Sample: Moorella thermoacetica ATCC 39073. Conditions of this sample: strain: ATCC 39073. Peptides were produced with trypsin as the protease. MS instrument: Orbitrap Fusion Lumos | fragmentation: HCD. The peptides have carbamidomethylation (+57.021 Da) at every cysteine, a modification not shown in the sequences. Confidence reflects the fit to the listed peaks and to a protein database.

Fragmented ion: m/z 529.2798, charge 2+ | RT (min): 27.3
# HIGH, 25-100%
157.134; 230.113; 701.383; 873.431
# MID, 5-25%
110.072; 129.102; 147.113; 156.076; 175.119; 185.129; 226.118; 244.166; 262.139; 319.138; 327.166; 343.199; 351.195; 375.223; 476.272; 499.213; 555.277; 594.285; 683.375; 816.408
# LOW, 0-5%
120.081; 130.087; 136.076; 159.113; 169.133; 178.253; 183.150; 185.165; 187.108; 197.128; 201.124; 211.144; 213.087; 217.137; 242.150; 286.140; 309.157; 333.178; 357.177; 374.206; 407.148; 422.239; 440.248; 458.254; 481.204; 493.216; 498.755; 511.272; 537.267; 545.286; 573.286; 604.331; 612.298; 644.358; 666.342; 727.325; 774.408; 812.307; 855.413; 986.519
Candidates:
#1 AIGDPQTLDK | very high
PTMs: none
Monoisotopic mass: 1056.5451 Da
Share of listed intensity explained: 79%
Bonds covered: 9 of 9
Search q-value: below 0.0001
Residues whose order the peaks leave open: none
Peaks accounted for:
y1: 147.113
y2: 262.139
y3: 375.223
y4: 476.272
y5: 604.331
y6: 701.383
y6²⁺: 351.195
y7: 816.408
y8: 873.431
y9: 986.519
b2: 185.129
b3: 242.150
b4: 357.177
y1-H2O: 129.102
y1-NH3: 130.087
y6-H2O: 683.375
y8-H2O: 855.413
a2: 157.134
DP internal: 213.087
PQ internal: 226.118
QT internal: 230.113
IGD internal: 286.140
PQT-H2O internal: 309.157
PQT internal: 327.166
QTL internal: 343.199
PQTL internal: 440.248
PQTLD internal: 555.277